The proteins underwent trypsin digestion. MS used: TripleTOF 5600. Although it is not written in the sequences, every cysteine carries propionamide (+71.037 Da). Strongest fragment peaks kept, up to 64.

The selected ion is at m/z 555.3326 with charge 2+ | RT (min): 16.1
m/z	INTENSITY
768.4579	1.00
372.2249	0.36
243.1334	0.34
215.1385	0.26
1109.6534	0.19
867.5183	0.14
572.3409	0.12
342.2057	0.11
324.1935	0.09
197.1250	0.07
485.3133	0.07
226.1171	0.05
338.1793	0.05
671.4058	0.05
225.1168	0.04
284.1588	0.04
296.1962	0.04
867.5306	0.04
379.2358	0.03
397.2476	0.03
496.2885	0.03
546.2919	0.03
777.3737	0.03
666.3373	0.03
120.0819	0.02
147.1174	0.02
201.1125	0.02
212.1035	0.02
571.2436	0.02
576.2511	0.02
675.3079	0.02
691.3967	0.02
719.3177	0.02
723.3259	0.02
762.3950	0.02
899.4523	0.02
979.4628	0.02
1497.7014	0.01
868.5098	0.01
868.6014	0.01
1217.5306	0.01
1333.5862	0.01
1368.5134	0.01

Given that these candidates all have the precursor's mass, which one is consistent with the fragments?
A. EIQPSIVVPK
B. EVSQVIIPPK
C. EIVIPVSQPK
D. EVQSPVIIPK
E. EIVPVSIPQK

Candidate E.

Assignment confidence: 99%
Annotated peaks: {"y7": 768.4579, "y3": 372.2249, "b2": 243.1334, "a2": 215.1385, "parent": 1109.6534, "y5": 572.3409, "b3": 342.2057, "b3-H2O": 324.1935, "y4": 485.3133, "int(PQ)": 226.1171, "y6": 671.4058, "int(PVS)": 284.1588, "int(VPV)": 296.1962, "y8": 867.5306, "int(PVSI)": 397.2476}